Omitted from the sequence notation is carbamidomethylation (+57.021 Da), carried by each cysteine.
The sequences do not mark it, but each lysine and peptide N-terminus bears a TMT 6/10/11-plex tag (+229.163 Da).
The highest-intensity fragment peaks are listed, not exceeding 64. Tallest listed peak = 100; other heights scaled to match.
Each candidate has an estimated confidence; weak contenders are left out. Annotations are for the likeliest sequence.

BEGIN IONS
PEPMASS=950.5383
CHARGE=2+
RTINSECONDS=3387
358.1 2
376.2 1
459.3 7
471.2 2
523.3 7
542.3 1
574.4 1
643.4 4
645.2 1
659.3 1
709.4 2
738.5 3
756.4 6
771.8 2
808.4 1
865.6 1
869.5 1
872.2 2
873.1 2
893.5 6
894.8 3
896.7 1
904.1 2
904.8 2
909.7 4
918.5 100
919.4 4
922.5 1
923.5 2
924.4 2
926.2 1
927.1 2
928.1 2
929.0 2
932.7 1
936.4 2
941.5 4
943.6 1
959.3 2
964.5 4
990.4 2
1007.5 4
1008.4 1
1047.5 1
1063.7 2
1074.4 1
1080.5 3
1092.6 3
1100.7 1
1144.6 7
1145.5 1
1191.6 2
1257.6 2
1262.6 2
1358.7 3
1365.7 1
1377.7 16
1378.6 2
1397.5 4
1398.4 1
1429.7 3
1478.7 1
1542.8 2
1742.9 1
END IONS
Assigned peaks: y1 +K = 376.2, y2 +M[Oxidation] = 523.3, y4 +AD = 709.4, y5 +V = 808.4, y6 +Q = 936.4, y7 +A = 1007.5, y8 +H = 1144.6, y9 +L = 1257.6, y10 +T = 1358.7, y11 +A = 1429.7, y12 +I = 1542.8, b1 +Q = 358.1, b2 +I = 471.2, b3 +A = 542.3, b4 +T = 643.4, b5 +L = 756.4, b6 +H = 893.5, b7 +A = 964.5, b8 +Q = 1092.6, b9 +V = 1191.6, b10 +A = 1262.6, b11 +D = 1377.7, y6-H2O = 918.5, b5-H2O = 738.5, p-H2O++ = 941.5, y7 iso1 = 1008.4, y8 iso1 = 1145.5, b11 iso1 = 1378.6
Call: QIATLHAQVADM[Oxidation]K
Estimated probability: 99%
PTMs: oxidation on M12; Calculated monoisotopic mass: 1899.0654 Da; Bond coverage: 12 of 12; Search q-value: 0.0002; Organism: Homo sapiens; Neutral mass: 1899.062 Da

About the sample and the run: The sample material stems from Homo sapiens. Peptides were generated by digestion with trypsin. Peptides were fragmented with CID and the spectra were recorded on Orbitrap Fusion. Fragment masses are of low resolution, good to about 0.5 m/z.